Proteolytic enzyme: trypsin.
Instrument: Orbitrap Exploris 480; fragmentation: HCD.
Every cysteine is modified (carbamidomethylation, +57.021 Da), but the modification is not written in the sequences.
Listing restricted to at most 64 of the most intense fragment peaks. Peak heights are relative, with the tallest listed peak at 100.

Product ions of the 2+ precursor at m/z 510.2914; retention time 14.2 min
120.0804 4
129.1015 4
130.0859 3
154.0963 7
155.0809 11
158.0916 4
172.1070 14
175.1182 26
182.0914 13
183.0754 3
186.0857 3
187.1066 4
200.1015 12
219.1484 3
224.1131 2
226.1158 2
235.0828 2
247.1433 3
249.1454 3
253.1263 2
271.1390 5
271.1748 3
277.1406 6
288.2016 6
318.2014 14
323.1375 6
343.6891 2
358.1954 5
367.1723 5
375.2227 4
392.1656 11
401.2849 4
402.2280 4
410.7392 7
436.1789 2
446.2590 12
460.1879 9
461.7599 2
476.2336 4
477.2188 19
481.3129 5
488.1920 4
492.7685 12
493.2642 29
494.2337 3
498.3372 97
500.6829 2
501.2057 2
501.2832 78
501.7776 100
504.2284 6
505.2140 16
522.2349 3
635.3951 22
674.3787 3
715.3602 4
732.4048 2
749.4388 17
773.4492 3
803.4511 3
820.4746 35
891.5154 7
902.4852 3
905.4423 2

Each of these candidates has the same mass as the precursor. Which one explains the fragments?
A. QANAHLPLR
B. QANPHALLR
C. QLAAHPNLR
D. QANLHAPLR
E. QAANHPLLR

The answer is QAANHPLLR, option E. The matched b and y ions number 11 for A, 8 for B, 4 for C, 7 for D and 15 for E.

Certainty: 99%
Peak identities:
y1	175.1182
y2	288.2016
y3	401.2849
y4	498.3372
y5	635.3951
y5++	318.2014
y6	749.4388
y6++	375.2227
y7	820.4746
y7++	410.7392
y8	891.5154
y8++	446.2590
b2	200.1015
b3	271.1390
b5	522.2349
y1-NH3	158.0916
y2-NH3	271.1748
y4-NH3	481.3129
y6-NH3	732.4048
y7-NH3	803.4511
y7-NH3++	402.2280
b2-H2O	182.0914
b2-NH3	183.0754
b3-H2O	253.1263
b4-H2O	367.1723
b5-H2O	504.2284
b5-NH3	505.2140
a2	172.1070
precursor-H2O++	501.2832
precursor-NH3++	501.7776
int AN	186.0857